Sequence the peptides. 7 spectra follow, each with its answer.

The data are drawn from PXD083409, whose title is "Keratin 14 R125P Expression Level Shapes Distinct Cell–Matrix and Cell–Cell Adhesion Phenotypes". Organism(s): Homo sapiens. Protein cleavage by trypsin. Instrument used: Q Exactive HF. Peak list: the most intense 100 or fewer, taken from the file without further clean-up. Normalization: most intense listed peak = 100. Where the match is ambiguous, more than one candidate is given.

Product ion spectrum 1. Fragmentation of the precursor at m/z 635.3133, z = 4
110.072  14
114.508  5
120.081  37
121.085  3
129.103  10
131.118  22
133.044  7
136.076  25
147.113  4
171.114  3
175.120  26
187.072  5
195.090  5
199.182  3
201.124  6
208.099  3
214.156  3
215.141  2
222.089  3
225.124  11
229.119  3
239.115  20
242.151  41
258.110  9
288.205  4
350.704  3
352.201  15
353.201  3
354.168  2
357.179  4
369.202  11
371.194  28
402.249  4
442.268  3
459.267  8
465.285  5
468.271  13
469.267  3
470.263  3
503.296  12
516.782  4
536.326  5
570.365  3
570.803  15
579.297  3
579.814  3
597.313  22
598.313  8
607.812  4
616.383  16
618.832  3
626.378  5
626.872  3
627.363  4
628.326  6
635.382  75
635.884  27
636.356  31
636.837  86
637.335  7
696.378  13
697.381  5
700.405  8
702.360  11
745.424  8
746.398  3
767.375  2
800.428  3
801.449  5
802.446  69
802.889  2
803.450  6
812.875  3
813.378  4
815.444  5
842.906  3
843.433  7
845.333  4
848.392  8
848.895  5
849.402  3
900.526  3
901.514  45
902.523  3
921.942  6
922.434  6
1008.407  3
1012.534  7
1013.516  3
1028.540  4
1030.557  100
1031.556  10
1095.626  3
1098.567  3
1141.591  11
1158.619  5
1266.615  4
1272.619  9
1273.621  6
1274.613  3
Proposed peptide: THLLAC[Carbamidomethyl]GTGAFHPTC[Carbamidomethyl]AFVEVGHR
Confidence: confident, 99%
Fragment annotation: 120.081 is F immonium; 175.120 is y1; 597.313 is y5; 239.115 is b2; 352.201 is b3; 110.072 is H immonium; 696.378 is y6; 468.271 is y4; 369.202 is y3; 1272.619 is y11; 598.313 is y5 isotope; 848.392 is b16++; 133.044 is C(cam) immonium; 1273.621 is y11 isotope; 921.942 is b17++; 848.895 is b16++ isotope; 697.381 is y6 isotope; 465.285 is b4; 536.326 is b5; 813.378 is b15++ isotope; 1266.615 is b12; 842.906 is y15++; 579.297 is y5-H2O; 812.875 is b15++; 849.402 is b16++ 2nd isotope; 353.201 is b3 isotope; 121.085 is F immonium isotope; 767.375 is y21+++

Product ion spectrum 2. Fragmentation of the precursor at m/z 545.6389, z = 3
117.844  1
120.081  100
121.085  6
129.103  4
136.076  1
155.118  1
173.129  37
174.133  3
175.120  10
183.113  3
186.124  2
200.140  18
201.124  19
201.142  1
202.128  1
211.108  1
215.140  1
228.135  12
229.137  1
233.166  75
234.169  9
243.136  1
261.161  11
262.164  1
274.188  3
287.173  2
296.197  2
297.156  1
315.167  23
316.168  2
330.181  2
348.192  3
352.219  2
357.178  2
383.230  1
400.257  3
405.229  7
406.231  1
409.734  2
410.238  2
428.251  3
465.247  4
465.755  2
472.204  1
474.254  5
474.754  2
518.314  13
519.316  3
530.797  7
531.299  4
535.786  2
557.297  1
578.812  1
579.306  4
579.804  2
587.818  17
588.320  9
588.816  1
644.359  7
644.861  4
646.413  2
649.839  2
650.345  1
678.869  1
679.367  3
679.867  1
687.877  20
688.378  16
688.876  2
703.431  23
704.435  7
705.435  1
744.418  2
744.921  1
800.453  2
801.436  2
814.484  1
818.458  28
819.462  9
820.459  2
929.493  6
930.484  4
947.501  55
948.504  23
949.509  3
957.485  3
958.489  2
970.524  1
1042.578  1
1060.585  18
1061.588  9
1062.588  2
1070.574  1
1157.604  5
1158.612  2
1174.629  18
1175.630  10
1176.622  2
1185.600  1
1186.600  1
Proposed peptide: FISLNIEDGKLMVR
Confidence: confident, 99%
Fragment annotation: 120.081 is F immonium; 233.166 is a2; 947.501 is y8; 173.129 is internal-IS-CO; 818.458 is y7; 948.504 is y8 isotope; 703.431 is y6; 315.167 is internal-SLN; 687.877 is y12++; 201.124 is internal-IS; 200.140 is internal-LN-CO; 1060.585 is y9; 1174.629 is y10; 587.818 is y10++; 688.378 is y12++ isotope; 518.314 is y4; 228.135 is internal-LN; 261.161 is b2; 175.120 is y1; 1175.630 is y10 isotope; 1061.588 is y9 isotope; 819.462 is y7 isotope; 234.169 is a2 isotope; 588.320 is y10++ isotope; 530.797 is y9++; 704.435 is y6 isotope; 405.229 is y3; 644.359 is y11++; 121.085 is F immonium isotope; 929.493 is y8-H2O; 474.254 is y8++; 1157.604 is y10-NH3; 579.306 is y10-NH3++; 644.861 is y11++ isotope; 465.247 is y8-H2O++; 531.299 is y9++ isotope; 428.251 is internal-ISLN; 949.509 is y8 2nd isotope; 183.113 is internal-IS-H2O; 274.188 is y2; 679.367 is y12-NH3++; 519.316 is y4 isotope; 174.133 is internal-IS-CO isotope; 348.192 is b3; 1158.612 is y10-NH3 isotope; 352.219 is y6++; 330.181 is b3-H2O; 646.413 is y5; 316.168 is internal-SLN isotope; 409.734 is y7++; 744.418 is y13++; 688.876 is y12++ 2nd isotope; 579.804 is y10-NH3++ isotope; 801.436 is y7-NH3; 357.178 is internal-NIE; 474.754 is y8++ isotope; 800.453 is y7-H2O; 820.459 is y7 2nd isotope; 410.238 is y7++ isotope; 1062.588 is y9 2nd isotope; 186.124 is internal-GK; 744.921 is y13++ isotope; 678.869 is y12-H2O++; 243.136 is internal-IE; 588.816 is y10++ 2nd isotope; 262.164 is b2 isotope; 202.128 is internal-IS isotope; 297.156 is internal-SLN-H2O; 679.867 is y12-NH3++ isotope; 201.142 is internal-LN-CO isotope; 406.231 is y3 isotope; 705.435 is y6 2nd isotope; 1042.578 is y9-H2O; 215.140 is internal-IE-CO; 229.137 is internal-LN isotope; 578.812 is y10-H2O++; 472.204 is internal-NIED

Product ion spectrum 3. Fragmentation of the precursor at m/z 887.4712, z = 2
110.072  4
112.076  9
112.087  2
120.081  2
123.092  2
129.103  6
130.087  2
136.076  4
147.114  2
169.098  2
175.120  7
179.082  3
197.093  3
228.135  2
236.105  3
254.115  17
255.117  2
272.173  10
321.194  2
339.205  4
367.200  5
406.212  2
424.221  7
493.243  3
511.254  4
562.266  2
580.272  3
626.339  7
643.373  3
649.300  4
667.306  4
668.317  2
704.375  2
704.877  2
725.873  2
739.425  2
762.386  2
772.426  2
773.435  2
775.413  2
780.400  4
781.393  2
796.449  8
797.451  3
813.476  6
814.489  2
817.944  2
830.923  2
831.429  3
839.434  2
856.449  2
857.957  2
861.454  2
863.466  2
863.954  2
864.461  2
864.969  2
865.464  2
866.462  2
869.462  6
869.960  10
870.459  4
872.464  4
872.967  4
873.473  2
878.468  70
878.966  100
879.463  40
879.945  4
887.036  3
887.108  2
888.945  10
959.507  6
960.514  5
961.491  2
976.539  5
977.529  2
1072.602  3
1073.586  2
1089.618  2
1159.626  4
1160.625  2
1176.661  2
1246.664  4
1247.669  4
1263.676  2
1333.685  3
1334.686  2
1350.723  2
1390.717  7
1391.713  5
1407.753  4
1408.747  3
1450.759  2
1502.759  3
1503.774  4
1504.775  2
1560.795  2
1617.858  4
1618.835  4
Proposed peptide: SLSKLNLC[Carbamidomethyl]EDVSRPR
Confidence: fairly confident, 90%
Fragment annotation: 878.966 is precursor-NH3++; 878.468 is precursor-H2O++; 879.463 is precursor-NH3++ isotope; 272.173 is y2; 175.120 is y1; 626.339 is b6-NH3; 1503.774 is b13 isotope; 643.373 is b6; 1502.759 is b13; 112.087 is R-NH3 immonium; 228.135 is internal-LN; 739.425 is b7-NH3; 1504.775 is b13 2nd isotope

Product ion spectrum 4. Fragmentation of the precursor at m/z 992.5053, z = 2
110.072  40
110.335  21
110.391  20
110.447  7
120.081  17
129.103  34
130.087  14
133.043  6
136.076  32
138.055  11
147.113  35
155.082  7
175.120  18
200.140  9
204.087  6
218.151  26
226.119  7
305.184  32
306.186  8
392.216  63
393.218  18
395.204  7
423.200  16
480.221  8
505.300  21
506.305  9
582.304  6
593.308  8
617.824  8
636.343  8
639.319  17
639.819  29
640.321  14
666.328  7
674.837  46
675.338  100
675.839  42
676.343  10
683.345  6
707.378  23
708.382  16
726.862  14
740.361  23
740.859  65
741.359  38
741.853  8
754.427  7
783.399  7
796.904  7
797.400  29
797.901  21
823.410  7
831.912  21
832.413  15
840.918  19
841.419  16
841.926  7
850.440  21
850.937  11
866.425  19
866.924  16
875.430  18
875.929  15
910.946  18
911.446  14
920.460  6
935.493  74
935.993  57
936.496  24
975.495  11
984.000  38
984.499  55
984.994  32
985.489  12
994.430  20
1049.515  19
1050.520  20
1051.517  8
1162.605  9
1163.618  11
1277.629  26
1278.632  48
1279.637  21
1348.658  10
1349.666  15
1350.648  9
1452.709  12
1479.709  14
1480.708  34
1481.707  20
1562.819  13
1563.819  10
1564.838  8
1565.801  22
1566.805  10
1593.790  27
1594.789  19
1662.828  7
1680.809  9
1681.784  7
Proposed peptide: DGLHGIQRGDIDAMISSAK
Confidence: confident, 99%
Fragment annotation: 935.493 is y9; 392.216 is y4; 984.499 is precursor-NH3++ isotope; 674.837 is b13++; 110.072 is H immonium; 984.000 is precursor-NH3++; 147.113 is y1; 129.103 is y1-H2O; 305.184 is y3; 984.994 is precursor-NH3++ 2nd isotope; 218.151 is y2; 1277.629 is b12; 936.496 is y9 isotope; 707.378 is y7; 740.361 is b14++; 505.300 is y5; 1050.520 is y10; 1049.515 is b10; 910.946 is b18-NH3++; 393.218 is y4 isotope; 639.319 is b12++; 423.200 is b4; 708.382 is y7 isotope; 1349.666 is b13 isotope; 1479.709 is b14; 130.087 is y1-NH3; 911.446 is b18-NH3++ isotope; 985.489 is precursor-NH3++ 3rd isotope; 1163.618 is b11 isotope; 1348.658 is b13; 506.305 is y5 isotope; 200.140 is y2-H2O; 1162.605 is b11; 480.221 is b5; 593.308 is b6; 306.186 is y3 isotope; 1051.517 is y10 isotope; 636.343 is y6; 395.204 is a4; 796.904 is b15++; 666.328 is b13-NH3++

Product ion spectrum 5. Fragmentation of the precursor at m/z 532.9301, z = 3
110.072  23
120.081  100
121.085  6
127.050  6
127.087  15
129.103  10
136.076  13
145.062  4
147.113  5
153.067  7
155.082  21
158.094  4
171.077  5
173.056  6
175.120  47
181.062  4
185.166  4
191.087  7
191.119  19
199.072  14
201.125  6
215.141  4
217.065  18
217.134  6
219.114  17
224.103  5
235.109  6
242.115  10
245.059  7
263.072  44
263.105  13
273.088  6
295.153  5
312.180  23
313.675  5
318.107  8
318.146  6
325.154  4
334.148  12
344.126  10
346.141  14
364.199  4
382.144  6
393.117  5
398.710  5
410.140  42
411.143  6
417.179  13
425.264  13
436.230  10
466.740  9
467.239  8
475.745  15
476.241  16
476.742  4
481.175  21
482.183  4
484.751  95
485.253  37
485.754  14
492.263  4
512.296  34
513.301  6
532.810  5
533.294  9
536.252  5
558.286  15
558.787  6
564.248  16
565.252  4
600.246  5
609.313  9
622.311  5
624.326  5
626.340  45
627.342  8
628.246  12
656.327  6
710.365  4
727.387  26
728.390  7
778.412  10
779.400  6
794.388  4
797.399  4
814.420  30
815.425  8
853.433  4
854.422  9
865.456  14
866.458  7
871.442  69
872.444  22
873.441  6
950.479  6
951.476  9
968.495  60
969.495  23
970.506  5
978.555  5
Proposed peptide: GDIDAM[Oxidation]ISSAKSMVR
Confidence: fairly confident, 90%
Fragment annotation: 175.120 is y1; 865.456 is y8; 866.458 is y8 isotope; 173.056 is b2; 656.327 is y12++; 978.555 is y9; 624.326 is y12-CH4SO++; 158.094 is y1-NH3; 492.263 is y4; 145.062 is a2

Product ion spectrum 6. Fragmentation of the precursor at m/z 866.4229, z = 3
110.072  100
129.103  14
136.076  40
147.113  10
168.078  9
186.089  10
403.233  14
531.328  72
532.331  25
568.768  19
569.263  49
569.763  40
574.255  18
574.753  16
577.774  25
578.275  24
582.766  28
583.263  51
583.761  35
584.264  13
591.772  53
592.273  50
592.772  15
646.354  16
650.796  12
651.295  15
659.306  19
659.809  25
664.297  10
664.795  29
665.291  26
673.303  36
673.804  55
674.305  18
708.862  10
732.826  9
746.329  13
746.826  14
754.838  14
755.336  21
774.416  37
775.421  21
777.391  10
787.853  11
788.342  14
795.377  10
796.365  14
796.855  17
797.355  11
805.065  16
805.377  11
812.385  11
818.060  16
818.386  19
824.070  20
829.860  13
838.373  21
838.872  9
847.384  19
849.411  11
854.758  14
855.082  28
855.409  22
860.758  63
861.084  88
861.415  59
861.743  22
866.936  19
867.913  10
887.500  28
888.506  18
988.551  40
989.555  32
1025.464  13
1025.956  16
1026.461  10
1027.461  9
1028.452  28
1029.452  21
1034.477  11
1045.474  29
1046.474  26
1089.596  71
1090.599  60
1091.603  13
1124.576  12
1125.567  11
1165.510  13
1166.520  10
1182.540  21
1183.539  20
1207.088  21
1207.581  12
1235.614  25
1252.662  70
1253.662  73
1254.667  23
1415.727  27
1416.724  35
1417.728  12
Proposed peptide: QGPGPSRDYSHYYTTIQDLRDK
Confidence: confident, 99%
Fragment annotation: 110.072 is H immonium; 1253.662 is y10 isotope; 531.328 is y4; 1089.596 is y9; 1252.662 is y10; 860.758 is precursor-NH3+++; 1090.599 is y9 isotope; 673.804 is b12++ isotope; 591.772 is b11++; 583.263 is b11-NH3++; 592.273 is b11++ isotope; 136.076 is Y immonium; 988.551 is y8; 774.416 is y6; 673.303 is b12++; 1416.724 is y11 isotope; 583.761 is b11-NH3++ isotope; 989.555 is y8 isotope; 1045.474 is b10; 664.795 is b12-NH3++; 887.500 is y7; 582.766 is b11-H2O++; 1028.452 is b10-NH3; 1415.727 is y11; 1046.474 is b10 isotope; 665.291 is b12-NH3++ isotope; 532.331 is y4 isotope; 1254.667 is y10 2nd isotope; 755.336 is b13++ isotope; 1182.540 is b11; 1029.452 is b10-NH3 isotope; 775.421 is y6 isotope; 1183.539 is b11 isotope; 674.305 is b12++ 2nd isotope; 888.506 is y7 isotope; 796.855 is b14-NH3++; 646.354 is y5; 592.772 is b11++ 2nd isotope; 754.838 is b13++; 129.103 is y1-H2O; 796.365 is b14-H2O++; 746.826 is b13-NH3++ isotope; 746.329 is b13-NH3++; 1091.603 is y9 2nd isotope; 1165.510 is b11-NH3; 1025.464 is b18-NH3++; 584.264 is b11-NH3++ 2nd isotope; 1417.728 is y11 2nd isotope; 797.355 is b14-NH3++ isotope; 186.089 is b2; 1166.520 is b11-NH3 isotope; 795.377 is b8; 147.113 is y1; 664.297 is b12-H2O++; 168.078 is b2-H2O

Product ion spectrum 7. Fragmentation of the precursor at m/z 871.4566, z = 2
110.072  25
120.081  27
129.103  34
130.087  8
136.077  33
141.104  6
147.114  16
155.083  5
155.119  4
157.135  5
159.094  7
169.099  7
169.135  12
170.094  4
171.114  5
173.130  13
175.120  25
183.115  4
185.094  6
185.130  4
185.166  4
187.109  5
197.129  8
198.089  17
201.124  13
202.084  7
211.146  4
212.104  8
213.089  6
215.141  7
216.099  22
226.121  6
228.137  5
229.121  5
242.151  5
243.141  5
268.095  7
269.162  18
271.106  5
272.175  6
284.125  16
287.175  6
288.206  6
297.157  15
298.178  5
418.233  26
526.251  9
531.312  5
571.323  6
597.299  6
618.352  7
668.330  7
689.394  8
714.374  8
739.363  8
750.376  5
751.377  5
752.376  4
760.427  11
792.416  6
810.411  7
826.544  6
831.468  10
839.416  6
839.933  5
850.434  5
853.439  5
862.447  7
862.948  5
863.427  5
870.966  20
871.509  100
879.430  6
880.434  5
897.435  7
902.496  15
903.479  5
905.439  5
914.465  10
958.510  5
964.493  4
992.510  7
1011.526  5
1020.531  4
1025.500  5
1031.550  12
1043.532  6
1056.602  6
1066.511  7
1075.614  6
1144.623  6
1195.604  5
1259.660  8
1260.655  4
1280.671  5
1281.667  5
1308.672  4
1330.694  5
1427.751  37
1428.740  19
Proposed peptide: GGTVPADLEAAAASLPSSK
Confidence: confident, 99%
Fragment annotation: 1427.751 is y15; 129.103 is y1-H2O; 418.233 is y4; 216.099 is b3; 198.089 is b3-H2O; 147.114 is y1; 284.125 is internal-PAD; 902.496 is y10; 297.157 is b4-H2O; 1031.550 is y11; 760.427 is y8; 831.468 is y9; 526.251 is internal-PADLE; 689.394 is y7; 130.087 is y1-NH3; 1259.660 is y13; 714.374 is y15++; 862.447 is precursor-H2O++; 618.352 is y6; 1144.623 is y12; 862.948 is precursor-H2O++ isotope; 298.178 is internal-TVP; 1330.694 is y14; 531.312 is y5; 1260.655 is y13 isotope